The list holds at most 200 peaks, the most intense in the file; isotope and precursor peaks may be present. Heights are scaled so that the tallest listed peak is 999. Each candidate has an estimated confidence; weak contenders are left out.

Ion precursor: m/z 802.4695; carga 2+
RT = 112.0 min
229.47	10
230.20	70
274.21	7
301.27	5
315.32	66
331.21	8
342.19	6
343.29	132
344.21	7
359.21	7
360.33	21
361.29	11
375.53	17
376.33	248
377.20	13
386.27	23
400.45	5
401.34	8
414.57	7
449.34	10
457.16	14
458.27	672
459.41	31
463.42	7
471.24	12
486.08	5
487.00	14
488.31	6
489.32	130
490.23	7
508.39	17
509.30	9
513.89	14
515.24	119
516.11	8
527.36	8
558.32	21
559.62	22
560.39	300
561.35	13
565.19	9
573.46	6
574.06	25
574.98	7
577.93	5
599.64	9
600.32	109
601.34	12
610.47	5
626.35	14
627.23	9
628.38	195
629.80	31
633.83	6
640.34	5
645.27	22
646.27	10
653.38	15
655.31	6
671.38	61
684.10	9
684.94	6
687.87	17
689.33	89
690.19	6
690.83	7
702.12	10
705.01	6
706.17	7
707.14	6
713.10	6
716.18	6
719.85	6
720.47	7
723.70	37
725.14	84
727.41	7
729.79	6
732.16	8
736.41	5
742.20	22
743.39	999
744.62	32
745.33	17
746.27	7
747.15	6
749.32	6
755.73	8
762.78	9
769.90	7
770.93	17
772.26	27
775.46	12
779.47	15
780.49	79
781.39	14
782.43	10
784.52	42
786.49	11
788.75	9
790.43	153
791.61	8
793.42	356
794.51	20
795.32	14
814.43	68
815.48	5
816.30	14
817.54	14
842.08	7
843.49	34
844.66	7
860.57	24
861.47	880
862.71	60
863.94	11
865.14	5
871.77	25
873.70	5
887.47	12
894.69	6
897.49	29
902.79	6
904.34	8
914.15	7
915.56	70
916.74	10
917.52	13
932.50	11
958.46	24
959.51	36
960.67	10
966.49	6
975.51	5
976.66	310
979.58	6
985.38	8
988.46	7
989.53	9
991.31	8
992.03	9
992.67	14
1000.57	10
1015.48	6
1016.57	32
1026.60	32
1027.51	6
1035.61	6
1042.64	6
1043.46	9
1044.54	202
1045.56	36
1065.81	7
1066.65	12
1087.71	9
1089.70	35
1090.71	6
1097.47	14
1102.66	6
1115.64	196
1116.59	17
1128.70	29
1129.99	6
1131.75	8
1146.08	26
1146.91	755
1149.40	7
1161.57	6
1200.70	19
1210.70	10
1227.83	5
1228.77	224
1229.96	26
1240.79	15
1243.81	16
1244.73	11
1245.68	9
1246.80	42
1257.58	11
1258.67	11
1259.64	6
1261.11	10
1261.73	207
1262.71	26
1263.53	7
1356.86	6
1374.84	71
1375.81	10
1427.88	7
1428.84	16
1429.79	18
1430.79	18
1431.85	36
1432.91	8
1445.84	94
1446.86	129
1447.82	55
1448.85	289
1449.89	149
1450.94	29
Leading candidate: [TMT6plex]-LDGIDATEALK[TMT6plex]
How sure: 99%
PTMs: a TMT 6/10/11-plex tag on the N-terminus and a TMT 6/10/11-plex tag on K11
Monoisotopic mass: 1602.9234 Da
Explained intensity: 64%
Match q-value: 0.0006
Source protein: Xanthine dehydrogenase (PAPYR_7178, A0ABQ8UI25)
Protein positions: 569-579
Measured neutral mass: 1602.924 Da
Residues whose order the peaks leave open: none
Ions assigned: 743.39 b5; 861.47 y6; 458.27 b2; 793.42 precursor-18(2+); 976.66 y7; 560.39 y3; 376.33 y1; 1228.77 b10; 1261.73 y10; 1044.54 b8; 1115.64 b9; 628.38 b4; 790.43 y5; 343.29 b1; 489.32 y2; 515.24 b3; 600.32 a4; 689.33 y4; 915.56 b7; 814.43 b6; 315.32 a1; 671.38 y4-18; 959.51 y7-17; 1045.56 b8+i; 1089.70 y8; 843.49 y6-18; 1026.60 b8-18; 1016.57 a8; 459.41 b2+i; 1128.70 y9-18; 897.49 b7-18; 1229.96 b10+i; 1262.71 y10+i; 574.06 y9(2+); 958.46 y7-18; 1116.59 b9+i; 561.35 y3+i; 377.20 y1+i; 960.67 y7-17+i; 916.74 b7+i; 516.11 b3+i; 791.61 y5+i; 490.23 y2+i; 844.66 y6-18+i; 690.19 y4+i; 1090.71 y8+i; 1027.51 b8-18+i; 815.48 b6+i

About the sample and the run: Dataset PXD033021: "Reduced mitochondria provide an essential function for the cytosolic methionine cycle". The sample analysed here came from Paratrimastix pyriformis. Sample details: material: cells; tmt channels: differential centrifugation subcellular fractions (LOPIT). The protease used was trypsin. The instrument in this experiment was Orbitrap Fusion; ions were fragmented by CID. MS2 resolution: low (0.5 m/z tolerance).